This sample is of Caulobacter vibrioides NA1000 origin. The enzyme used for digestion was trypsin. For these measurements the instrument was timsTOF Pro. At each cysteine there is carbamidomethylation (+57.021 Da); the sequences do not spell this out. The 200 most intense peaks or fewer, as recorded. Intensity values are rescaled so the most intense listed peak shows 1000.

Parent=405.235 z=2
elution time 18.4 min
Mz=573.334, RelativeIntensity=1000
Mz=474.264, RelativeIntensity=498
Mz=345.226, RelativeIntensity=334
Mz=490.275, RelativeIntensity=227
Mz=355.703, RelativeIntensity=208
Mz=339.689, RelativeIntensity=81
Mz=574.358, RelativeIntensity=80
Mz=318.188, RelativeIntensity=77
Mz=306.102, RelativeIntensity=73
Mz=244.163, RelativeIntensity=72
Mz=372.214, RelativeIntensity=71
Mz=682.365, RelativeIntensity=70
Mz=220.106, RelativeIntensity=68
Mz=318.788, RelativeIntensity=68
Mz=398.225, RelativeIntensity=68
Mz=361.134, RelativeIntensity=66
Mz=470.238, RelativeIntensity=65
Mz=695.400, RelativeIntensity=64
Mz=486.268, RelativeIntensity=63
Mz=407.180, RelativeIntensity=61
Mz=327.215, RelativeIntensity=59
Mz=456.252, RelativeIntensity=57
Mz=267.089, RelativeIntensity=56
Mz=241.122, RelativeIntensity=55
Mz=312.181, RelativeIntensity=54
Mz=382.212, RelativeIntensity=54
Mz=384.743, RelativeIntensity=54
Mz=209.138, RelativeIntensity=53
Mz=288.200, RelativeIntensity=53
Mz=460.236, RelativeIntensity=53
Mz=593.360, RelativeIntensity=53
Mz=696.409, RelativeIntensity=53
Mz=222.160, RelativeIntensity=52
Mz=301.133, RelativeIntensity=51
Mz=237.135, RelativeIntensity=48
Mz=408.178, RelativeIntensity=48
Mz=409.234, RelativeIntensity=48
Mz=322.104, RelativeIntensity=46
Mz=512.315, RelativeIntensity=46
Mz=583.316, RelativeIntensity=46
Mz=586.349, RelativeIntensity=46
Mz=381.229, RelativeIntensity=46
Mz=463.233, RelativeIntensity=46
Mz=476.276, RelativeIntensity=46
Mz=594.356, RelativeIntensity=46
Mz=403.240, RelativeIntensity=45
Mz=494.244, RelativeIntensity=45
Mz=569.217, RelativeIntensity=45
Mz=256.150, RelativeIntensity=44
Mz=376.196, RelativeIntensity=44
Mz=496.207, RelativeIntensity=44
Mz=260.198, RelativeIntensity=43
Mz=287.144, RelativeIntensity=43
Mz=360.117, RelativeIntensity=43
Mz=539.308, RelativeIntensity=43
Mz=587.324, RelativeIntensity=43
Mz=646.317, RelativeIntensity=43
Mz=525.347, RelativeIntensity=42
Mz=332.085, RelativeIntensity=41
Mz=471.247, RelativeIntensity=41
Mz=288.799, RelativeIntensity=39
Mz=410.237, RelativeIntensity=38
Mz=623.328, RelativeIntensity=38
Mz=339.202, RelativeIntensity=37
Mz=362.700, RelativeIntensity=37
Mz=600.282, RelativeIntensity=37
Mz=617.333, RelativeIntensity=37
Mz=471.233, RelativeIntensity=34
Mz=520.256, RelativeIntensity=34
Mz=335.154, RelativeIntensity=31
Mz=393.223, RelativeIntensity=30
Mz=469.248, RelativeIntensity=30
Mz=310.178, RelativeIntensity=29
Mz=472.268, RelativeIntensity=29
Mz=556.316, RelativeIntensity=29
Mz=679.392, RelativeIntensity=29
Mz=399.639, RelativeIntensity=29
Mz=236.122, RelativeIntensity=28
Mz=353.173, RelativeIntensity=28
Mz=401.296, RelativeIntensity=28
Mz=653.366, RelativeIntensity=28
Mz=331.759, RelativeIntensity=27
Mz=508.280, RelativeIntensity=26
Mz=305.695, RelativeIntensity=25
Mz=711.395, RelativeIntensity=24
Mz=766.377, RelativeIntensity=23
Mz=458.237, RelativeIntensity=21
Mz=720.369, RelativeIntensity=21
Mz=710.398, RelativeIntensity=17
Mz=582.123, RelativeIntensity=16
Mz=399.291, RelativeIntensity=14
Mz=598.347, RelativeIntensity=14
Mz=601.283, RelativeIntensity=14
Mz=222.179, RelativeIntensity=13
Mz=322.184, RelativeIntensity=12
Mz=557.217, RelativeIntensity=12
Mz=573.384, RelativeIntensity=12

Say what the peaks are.
a2	209.138
b2	237.135
y2	288.200
b3-H2O	318.188
y3-H2O	327.215
y3	345.226
y6^2	355.703
y4-H2O	456.252
y4	474.264
y5-NH3	556.316
y5	573.334
b6-H2O	617.333
y6	710.398

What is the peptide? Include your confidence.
{"VHVEGLR": 0.99}

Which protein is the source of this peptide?
Ribonuclease HII (rnhB, B8GZ34), residues 175 to 181.

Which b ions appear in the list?
b2.

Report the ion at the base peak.
For m/z 573.334, the assignment is y5: the last 5 residues (VEGLR), charge 1+.